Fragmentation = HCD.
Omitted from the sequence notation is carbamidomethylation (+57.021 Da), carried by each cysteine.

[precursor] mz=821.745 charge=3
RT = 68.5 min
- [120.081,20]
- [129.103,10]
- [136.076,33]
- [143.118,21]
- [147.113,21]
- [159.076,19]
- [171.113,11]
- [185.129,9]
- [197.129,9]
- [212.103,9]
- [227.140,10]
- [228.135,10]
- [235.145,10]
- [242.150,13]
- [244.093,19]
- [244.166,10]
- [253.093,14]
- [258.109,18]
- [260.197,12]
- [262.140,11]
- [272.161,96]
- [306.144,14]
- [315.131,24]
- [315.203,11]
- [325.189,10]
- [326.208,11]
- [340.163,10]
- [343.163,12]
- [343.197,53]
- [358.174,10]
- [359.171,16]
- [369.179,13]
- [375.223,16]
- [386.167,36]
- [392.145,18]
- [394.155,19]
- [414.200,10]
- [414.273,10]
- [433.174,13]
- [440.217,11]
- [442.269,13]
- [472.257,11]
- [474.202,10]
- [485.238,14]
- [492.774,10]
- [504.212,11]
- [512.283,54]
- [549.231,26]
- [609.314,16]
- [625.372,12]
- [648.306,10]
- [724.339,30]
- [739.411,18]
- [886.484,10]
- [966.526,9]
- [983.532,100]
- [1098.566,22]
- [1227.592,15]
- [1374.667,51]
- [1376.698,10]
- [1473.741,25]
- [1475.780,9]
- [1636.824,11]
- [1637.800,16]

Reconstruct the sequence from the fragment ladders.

The neutral mass is 2462.213 Da for the 3+ precursor at m/z 821.745.

y ions: C-terminus first, starting mass water plus a proton (19.018):
y1 147.113: +128.095 = K
y2 260.197: +113.084 = L/I
y3 375.223: +115.026 = D
y4 512.283: +137.060 = H
y5 625.372: +113.089 = L/I
y6 739.411: +114.039 = N
y7 886.484: +147.073 = F
y8 983.532: +97.048 = P
y9 1098.566: +115.034 = D
y10 1227.592: +129.026 = E
y11 1374.667: +147.075 = F
y12 1473.741: +99.074 = V
The last y ion falls 989.48 short of MH+, which corresponds to residues not identified by this step

b ladder as read from the N-terminus, with a proton (1.007) as the base:
b2 159.076: +158.069 = possibly A + S, or G + T (order not shown)
b3 272.161: +113.085 = L/I
b4 343.197: +71.036 = A
b5 442.269: +99.072 = V

b 442.269 plus y 1473.741 differs from the neutral mass plus two protons by 548.22 = residues not identified by this step

So far the sequence reads [gap 158.069]LAV[gap 548.22]VFEDPFNLHDLK, with masses in place of the unread parts. L is written for L/I.

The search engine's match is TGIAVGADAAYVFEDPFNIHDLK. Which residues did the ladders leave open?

158.069: TG, 158.069 by calculation
548.22: GADAAY, 548.223 by calculation
Whole peptide: calculated 2462.212 Da, measured 2462.213.

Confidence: 0.99
Assignments: 147.113 (y1 +K) | 260.197 (y2 +L) | 375.223 (y3 +D) | 512.283 (y4 +H) | 625.372 (y5 +I) | 739.411 (y6 +N) | 886.484 (y7 +F) | 983.532 (y8 +P) | 1098.566 (y9 +D) | 1227.592 (y10 +E) | 1374.667 (y11 +F) | 1473.741 (y12 +V) | 159.076 (b2 +TG) | 272.161 (b3 +I) | 343.197 (b4 +A) | 442.269 (b5 +V) | 129.103 (y1-H2O) | 325.189 (b4-H2O) | 244.166 (a3) | 315.203 (a4) | 414.273 (a5) | 143.118 (int GI-CO) | 171.113 (int GI) | 185.129 (int IA) | 228.135 (int NI) | 242.150 (int GIA) | 244.093 (int GAD) | 253.093 (int HD) | 258.109 (int ADA) | 306.144 (int AAY) | 315.131 (int GADA) | 343.163 (int VGAD) | 359.171 (int PFN) | 392.145 (int FED) | 472.257 (int PFNI) | 474.202 (int DPFN) | 609.314 (int PFNIH) | 724.339 (int PFNIHD) | 120.081 (imm F) | 136.076 (imm Y)